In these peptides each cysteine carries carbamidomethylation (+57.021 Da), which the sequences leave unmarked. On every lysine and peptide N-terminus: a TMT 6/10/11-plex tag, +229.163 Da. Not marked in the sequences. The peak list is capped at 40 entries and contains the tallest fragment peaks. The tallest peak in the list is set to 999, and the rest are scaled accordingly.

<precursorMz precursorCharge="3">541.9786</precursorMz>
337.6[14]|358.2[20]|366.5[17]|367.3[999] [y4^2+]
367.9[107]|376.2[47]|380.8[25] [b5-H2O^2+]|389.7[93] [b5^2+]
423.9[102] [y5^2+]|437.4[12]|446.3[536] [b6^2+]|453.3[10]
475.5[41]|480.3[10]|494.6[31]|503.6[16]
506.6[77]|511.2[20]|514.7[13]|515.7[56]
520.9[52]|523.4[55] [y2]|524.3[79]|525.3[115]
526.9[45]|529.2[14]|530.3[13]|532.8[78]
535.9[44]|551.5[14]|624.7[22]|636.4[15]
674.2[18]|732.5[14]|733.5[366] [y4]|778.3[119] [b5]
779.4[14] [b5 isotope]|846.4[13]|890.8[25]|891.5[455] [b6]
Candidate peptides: {"SSCTIIPLM[Oxidation]K": "very high"}
Mods: oxidation on M9; Elemental formula: C65[13C]8H128N14[15N]2O20S2; Precursor mass error: -0.1 ppm; Share of listed intensity explained: 72%; Bonds covered: 3 of 9; From protein: Fatty acid synthase (Fasn, P19096); Species: Mus musculus; Measured neutral mass: 1622.914 Da

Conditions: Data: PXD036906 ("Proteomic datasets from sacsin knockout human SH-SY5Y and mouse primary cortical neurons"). Material from Mus musculus was analysed. Digestion protease: trypsin. How were the ions fragmented? By CID. Low-resolution MS/MS; allow 0.5 m/z on fragment masses.